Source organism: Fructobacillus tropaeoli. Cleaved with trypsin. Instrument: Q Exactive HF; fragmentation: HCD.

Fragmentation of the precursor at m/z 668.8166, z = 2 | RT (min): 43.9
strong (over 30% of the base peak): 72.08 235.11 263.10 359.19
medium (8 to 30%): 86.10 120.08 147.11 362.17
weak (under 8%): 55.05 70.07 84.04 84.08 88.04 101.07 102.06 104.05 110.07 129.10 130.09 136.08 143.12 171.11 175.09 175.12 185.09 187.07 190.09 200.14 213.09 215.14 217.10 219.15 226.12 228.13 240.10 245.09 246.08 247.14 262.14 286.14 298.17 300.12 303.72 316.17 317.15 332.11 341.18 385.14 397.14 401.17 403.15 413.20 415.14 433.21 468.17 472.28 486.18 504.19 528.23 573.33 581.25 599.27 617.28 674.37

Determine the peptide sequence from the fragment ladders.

Converting the precursor at m/z 668.8166 (2+) to neutral mass gives 1335.619 Da.

y series, read from the C-terminus, starting from water plus a proton (19.018):
y1 147.11: +128.09 = K
y2 262.14: +115.03 = D
y3 359.19: +97.05 = P
y4 472.28: +113.09 = L/I
y5 573.33: +101.05 = T
y6 674.37: +101.04 = T
Last y ion to MH+: 662.26 = a gap (residues unknown)

b series (read from the N-terminus; start 1.007, a proton):
b2 263.10: +262.09 = a gap consistent with D + F, or M + M
b3 362.17: +99.07 = V
b4 433.21: +71.04 = A

Between the cleavages of b 433.21 and y 674.37, by the precursor mass: 230.05 = maybe D + D

Reading, N- to C-terminus: <262.09>VA<230.05>TTLPDK (unresolved stretches are given as masses). Leu and Ile weigh the same, so both are written L.

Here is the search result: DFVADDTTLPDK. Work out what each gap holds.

DF weighs 262.095, for the gap of 262.09.
DD weighs 230.054, for the gap of 230.05.
The whole peptide comes to 1335.619 Da, against 1335.619 measured.

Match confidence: near certain, 99%
Explained peaks: 235.11 a2, 263.10 b2, 359.19 y3, 72.08 imm V, 86.10 imm L/I, 362.17 b3, 120.08 imm F, 147.11 y1, 143.12 int(VA-CO), 171.11 int(VA), 472.28 y4, 129.10 y1-H2O, 262.14 y2, 70.07 imm P, 341.18 y3-H2O, 84.08 imm K-NH3, 213.09 int(PD), 286.14 int(VAD), 130.09 y1-NH3, 88.04 a1, 674.37 y6, 219.15 int(FV-CO), 573.33 y5, 403.15 int(ADDT), 433.21 b4, 332.11 int(DDT), 401.17 int(VADD), 185.09 int(PD-CO), 187.07 int(AD), 247.14 int(FV), 215.14 int(TL), 245.09 b2-H2O